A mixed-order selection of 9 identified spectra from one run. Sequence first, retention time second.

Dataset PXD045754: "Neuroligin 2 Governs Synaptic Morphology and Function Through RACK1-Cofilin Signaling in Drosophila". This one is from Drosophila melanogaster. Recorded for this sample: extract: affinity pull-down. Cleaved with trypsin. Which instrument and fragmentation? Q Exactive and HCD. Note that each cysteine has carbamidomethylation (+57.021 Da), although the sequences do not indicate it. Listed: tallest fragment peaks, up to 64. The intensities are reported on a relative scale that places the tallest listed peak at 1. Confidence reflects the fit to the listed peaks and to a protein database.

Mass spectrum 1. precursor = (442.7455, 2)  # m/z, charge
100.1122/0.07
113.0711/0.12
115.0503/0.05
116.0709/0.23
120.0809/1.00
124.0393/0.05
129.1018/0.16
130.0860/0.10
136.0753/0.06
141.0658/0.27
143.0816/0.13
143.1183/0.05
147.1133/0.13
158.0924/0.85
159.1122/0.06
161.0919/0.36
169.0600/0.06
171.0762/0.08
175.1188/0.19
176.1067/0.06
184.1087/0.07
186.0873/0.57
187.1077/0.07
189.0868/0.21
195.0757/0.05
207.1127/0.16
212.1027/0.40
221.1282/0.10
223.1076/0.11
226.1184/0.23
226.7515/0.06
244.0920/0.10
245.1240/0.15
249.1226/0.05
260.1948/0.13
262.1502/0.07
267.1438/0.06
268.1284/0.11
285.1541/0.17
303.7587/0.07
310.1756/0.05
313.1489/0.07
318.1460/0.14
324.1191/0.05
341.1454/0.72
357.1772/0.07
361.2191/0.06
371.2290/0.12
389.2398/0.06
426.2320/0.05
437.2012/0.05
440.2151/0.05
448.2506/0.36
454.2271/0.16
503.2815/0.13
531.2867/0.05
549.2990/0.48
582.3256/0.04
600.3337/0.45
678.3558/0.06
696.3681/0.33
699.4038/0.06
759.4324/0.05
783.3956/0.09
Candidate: NAVPNELK
Certainty: 0.99
Not ruled out: -
Peaks accounted for:
129.1018  y1-H2O+
130.0860  y1-NH3+
147.1133  y1+
158.0924  a2+
169.0600  b2-NH3+
186.0873  b2+
260.1948  y2+
267.1438  b3-H2O+
268.1284  b3-NH3+
285.1541  b3+
341.1454  PNE internal
357.1772  NEL internal
371.2290  y3-H2O+
389.2398  y3+
440.2151  VPNE internal
454.2271  PNEL internal
503.2815  y4+
582.3256  y5-H2O+
600.3337  y5+
699.4038  y6+
RT: 25.5 min

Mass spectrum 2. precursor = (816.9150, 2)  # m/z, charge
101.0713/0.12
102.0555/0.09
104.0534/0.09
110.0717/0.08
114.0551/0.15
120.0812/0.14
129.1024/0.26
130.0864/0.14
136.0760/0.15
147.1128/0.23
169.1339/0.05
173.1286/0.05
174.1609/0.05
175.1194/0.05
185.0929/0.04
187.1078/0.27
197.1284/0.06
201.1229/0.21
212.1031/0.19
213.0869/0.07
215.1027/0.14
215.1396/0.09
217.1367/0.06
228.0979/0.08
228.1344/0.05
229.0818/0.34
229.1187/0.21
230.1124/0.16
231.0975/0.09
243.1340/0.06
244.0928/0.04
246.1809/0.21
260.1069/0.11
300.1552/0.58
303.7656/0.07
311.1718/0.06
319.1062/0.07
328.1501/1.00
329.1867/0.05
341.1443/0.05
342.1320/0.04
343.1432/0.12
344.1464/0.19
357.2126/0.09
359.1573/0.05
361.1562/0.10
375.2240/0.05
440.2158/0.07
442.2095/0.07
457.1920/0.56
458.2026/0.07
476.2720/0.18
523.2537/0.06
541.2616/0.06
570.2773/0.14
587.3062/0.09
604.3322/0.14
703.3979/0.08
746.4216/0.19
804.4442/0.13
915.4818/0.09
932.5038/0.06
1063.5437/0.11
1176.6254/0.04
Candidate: [+42.0106]-ADVEIMQTVQTEVK
Certainty: 0.99
Not ruled out: -
Peaks accounted for:
101.0713  imm Q
102.0555  imm E
104.0534  imm M
114.0551  b1+
129.1024  y1-H2O+
130.0864  y1-NH3+
147.1128  y1+
173.1286  TV-CO internal
187.1078  DV-CO internal
201.1229  TV internal
212.1031  QT-H2O internal
213.0869  TE-H2O internal
215.1027  DV internal
215.1396  EI-CO internal
228.1344  VQ internal
229.0818  b2+
229.1187  VE internal
230.1124  QT internal
231.0975  TE internal
243.1340  EI internal
246.1809  y2+
260.1069  MQ internal
300.1552  a3+
328.1501  b3+
341.1443  QTE-H2O internal
343.1432  MQT-H2O internal
344.1464  DVE internal
357.2126  y3-H2O+
359.1573  QTE internal
361.1562  MQT internal
375.2240  y3+
457.1920  b4+
476.2720  y4+
570.2773  b5+
587.3062  y5-NH3+
604.3322  y5+
703.3979  y6+
804.4442  y7+
915.4818  y8-NH3+
932.5038  y8+
1063.5437  y9+
1176.6254  y10+
RT: 53.1 min

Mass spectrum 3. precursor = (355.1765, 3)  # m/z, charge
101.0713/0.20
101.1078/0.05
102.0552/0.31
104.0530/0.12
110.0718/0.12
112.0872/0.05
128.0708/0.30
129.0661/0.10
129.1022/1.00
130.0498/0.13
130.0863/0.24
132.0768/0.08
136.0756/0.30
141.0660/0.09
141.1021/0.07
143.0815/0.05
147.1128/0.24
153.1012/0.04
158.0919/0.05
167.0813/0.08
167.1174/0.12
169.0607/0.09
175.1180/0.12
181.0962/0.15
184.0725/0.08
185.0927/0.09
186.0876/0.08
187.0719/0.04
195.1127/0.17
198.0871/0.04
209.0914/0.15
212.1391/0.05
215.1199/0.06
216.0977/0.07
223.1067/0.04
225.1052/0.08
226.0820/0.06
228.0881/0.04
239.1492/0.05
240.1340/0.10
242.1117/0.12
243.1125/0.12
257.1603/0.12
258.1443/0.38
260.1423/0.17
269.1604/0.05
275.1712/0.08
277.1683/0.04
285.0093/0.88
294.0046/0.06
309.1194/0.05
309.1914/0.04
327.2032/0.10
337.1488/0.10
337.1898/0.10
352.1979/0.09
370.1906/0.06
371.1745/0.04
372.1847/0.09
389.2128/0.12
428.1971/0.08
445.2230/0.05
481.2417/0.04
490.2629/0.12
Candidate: KMQGETNQK
Certainty: 0.90
Not ruled out: -
Peaks accounted for:
101.0713  imm Q
101.1078  a1+
102.0552  imm E
104.0530  imm M
129.1022  y1-H2O+
130.0863  y1-NH3+
147.1128  y1+
186.0876  b3-NH3++
195.1127  y3++
243.1125  b2-NH3+
257.1603  y2-H2O+
258.1443  y2-NH3+
260.1423  b2+
275.1712  y2+
370.1906  b3-H2O+
371.1745  b3-NH3+
372.1847  y3-NH3+
389.2128  y3+
428.1971  b4-NH3+
445.2230  b4+
490.2629  y4+
RT: 8.4 min

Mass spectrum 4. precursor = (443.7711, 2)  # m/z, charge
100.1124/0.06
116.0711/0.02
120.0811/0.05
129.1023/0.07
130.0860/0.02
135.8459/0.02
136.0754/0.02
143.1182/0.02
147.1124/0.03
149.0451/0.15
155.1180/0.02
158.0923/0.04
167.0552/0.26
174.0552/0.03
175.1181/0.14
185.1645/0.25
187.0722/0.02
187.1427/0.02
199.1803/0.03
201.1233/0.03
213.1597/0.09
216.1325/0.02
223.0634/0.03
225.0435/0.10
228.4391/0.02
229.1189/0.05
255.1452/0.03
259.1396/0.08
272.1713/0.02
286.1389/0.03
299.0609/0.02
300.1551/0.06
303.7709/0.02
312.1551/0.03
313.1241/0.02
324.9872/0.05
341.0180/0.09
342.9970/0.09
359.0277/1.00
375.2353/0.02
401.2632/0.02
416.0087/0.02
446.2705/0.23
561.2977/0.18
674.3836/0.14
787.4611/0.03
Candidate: VLIDAVTR
Certainty: 0.99
Not ruled out: -
Peaks accounted for:
158.0923  y1-NH3+
175.1181  y1+
185.1645  a2+
213.1597  b2+
259.1396  y2-NH3+
286.1389  DAV internal
300.1551  IDA internal
375.2353  y3+
446.2705  y4+
561.2977  y5+
674.3836  y6+
787.4611  y7+
RT: 37.6 min

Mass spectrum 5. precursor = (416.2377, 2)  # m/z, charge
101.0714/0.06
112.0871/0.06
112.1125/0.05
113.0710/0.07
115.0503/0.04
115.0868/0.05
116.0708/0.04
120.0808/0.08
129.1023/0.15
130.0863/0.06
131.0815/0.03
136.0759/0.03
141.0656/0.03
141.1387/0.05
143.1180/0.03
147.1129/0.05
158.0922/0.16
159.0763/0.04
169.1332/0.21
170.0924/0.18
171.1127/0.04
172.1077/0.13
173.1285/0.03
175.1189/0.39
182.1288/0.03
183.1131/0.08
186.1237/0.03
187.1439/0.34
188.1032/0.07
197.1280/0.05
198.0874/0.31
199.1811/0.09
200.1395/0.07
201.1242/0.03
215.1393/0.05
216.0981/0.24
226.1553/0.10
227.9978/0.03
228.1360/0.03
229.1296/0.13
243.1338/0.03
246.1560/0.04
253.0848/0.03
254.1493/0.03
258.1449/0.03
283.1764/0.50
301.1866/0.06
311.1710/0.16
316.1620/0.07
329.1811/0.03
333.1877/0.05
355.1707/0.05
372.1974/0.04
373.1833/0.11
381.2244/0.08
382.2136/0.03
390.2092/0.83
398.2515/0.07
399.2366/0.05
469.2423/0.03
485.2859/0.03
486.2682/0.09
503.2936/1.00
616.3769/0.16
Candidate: GGTIIGSAR
Certainty: 0.99
Not ruled out: -
Peaks accounted for:
112.0871  imm R-NH3
115.0503  b2+
131.0815  GT-CO internal
141.0656  GT-H2O internal
143.1180  IG-CO internal
158.0922  y1-NH3+
159.0763  GT internal
171.1127  IG internal
175.1189  y1+
187.1439  TI-CO internal
188.1032  a3+
197.1280  TI-H2O internal
198.0874  b3-H2O+
215.1393  TI internal
216.0981  b3+
229.1296  y2-NH3+
246.1560  y2+
258.1449  IGS internal
301.1866  a4+
311.1710  b4-H2O+
316.1620  y3-NH3+
329.1811  b4+
333.1877  y3+
372.1974  y4-H2O+
373.1833  y4-NH3+
390.2092  y4+
485.2859  y5-H2O+
486.2682  y5-NH3+
503.2936  y5+
616.3769  y6+
RT: 24.5 min

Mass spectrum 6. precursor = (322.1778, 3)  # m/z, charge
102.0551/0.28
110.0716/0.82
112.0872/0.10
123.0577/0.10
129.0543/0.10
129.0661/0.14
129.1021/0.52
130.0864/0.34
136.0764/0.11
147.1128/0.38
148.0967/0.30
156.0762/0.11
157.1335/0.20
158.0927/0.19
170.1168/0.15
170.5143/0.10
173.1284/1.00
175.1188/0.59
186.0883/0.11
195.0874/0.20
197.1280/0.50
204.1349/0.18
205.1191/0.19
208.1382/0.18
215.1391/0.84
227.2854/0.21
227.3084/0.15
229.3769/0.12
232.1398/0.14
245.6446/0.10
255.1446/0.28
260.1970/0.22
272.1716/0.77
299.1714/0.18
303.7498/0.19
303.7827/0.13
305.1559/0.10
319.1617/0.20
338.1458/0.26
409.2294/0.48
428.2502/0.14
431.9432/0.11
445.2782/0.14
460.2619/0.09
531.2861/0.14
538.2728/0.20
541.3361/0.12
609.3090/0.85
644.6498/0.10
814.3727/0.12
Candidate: LEIAEHPR
Certainty: 0.99
Not ruled out: -
Peaks accounted for:
102.0551  imm E
110.0716  imm H
112.0872  imm R-NH3
158.0927  y1-NH3+
175.1188  y1+
205.1191  y3++
215.1391  a2+
255.1446  y2-NH3+
272.1716  y2+
305.1559  y5++
338.1458  AEH internal
409.2294  y3+
538.2728  y4+
609.3090  y5+
RT: 24.5 min

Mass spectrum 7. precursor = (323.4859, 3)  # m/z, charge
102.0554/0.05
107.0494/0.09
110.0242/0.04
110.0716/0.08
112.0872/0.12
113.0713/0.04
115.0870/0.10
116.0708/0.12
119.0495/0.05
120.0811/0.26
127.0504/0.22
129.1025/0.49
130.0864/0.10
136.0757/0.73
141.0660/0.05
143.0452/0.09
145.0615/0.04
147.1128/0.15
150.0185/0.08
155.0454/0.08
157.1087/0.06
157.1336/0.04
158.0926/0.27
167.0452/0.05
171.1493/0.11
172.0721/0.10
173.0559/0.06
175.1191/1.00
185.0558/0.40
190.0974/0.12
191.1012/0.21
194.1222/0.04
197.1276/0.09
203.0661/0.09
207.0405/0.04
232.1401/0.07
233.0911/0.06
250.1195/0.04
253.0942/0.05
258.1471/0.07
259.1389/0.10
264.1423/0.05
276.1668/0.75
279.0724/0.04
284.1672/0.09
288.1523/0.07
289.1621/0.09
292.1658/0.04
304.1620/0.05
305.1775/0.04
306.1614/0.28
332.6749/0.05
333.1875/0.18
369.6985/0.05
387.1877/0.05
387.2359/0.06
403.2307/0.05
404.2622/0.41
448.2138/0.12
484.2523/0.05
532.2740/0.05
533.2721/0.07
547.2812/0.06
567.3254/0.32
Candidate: DDGNYKTR
Certainty: 0.99
Not ruled out: -
Peaks accounted for:
112.0872  imm R-NH3
136.0757  imm Y
145.0615  DG-CO internal
157.1087  y1-H2O+
158.0926  y1-NH3+
172.0721  GN internal
173.0559  DG internal
175.1191  y1+
194.1222  y3-NH3++
203.0661  a2+
259.1389  y2-NH3+
276.1668  y2+
284.1672  y4++
292.1658  YK internal
332.6749  y5-NH3++
369.6985  y6++
387.2359  y3-NH3+
404.2622  y3+
567.3254  y4+
RT: 9.4 min

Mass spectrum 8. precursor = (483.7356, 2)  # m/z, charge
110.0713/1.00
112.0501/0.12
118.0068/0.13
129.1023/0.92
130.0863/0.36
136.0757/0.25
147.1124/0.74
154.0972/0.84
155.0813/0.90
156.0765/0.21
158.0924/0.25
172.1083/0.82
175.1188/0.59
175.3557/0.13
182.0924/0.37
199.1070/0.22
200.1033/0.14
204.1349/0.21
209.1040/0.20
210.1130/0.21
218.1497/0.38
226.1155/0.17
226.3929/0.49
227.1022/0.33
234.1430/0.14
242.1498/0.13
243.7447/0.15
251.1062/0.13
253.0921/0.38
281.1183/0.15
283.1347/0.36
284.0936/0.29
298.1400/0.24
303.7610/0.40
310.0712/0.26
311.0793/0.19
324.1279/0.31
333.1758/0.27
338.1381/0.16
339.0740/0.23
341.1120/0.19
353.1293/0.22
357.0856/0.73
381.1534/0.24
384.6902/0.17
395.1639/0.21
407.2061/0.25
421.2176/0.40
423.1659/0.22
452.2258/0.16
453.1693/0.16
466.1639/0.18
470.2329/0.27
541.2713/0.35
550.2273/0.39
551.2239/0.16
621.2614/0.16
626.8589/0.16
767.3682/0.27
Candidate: QAPEAHDAK
Certainty: 0.99
Not ruled out: -
Peaks accounted for:
110.0713  imm H
129.1023  y1-H2O+
130.0863  y1-NH3+
147.1124  y1+
172.1083  a2+
182.0924  b2-H2O+
200.1033  b2+
218.1497  y2+
298.1400  APE internal
324.1279  AHD internal
333.1758  y3+
395.1639  AHDA internal
452.2258  y4-H2O+
453.1693  EAHD internal
470.2329  y4+
541.2713  y5+
550.2273  PEAHD internal
621.2614  PEAHDA internal
767.3682  y7+
RT: 8.4 min

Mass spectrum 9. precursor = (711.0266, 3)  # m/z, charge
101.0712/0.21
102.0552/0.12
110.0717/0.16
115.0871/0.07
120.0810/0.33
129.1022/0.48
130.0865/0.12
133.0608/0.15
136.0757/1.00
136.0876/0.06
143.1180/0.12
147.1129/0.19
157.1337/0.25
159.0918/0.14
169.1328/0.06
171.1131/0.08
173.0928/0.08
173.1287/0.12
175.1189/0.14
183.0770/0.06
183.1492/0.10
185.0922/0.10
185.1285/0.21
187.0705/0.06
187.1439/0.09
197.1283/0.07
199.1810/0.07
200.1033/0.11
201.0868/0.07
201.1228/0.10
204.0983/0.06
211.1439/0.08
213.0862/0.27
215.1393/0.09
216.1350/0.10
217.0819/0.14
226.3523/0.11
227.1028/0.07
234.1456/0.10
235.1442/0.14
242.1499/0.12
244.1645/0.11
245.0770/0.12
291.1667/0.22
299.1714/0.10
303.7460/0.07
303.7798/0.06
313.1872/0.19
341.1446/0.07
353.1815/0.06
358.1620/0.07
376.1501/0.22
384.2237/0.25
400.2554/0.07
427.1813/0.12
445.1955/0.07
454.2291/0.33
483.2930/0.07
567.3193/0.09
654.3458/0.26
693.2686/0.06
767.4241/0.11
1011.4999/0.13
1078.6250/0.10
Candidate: ALQAVYPDYVDELSLYGSK
Certainty: 0.99
Not ruled out: -
Peaks accounted for:
101.0712  imm Q
102.0552  imm E
129.1022  y1-H2O+
130.0865  y1-NH3+
136.0757  imm Y
147.1129  y1+
157.1337  a2+
185.1285  b2+
216.1350  y2-H2O+
234.1456  y2+
291.1667  y3+
299.1714  QAV internal
313.1872  b3+
358.1620  DEL internal
376.1501  YPD internal
384.2237  b4+
445.1955  DELS internal
454.2291  y4+
483.2930  b5+
567.3193  y5+
654.3458  y6+
767.4241  y7+
1011.4999  y9+
RT: 53.3 min